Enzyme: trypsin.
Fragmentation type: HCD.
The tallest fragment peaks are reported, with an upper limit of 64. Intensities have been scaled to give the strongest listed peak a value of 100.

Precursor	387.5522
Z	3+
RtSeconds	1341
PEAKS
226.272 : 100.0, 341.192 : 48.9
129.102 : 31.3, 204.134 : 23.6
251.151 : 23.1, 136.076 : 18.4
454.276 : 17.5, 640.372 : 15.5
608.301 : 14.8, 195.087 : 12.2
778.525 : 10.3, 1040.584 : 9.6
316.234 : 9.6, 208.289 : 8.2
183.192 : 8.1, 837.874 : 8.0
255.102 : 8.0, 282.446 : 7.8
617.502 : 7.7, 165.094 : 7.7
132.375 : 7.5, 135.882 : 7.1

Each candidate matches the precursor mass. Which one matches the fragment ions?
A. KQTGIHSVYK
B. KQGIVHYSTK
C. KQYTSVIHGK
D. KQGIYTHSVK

KQYTSVIHGK, option C. The matched b and y ions number 0 for A, 0 for B, 5 for C and 0 for D.

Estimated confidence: firm
Ion assignments: y1-H2O at 129.102, Imm-Y at 136.076, y2 at 204.134, y3 at 341.192, y4 at 454.276, b5 at 608.301, y6 at 640.372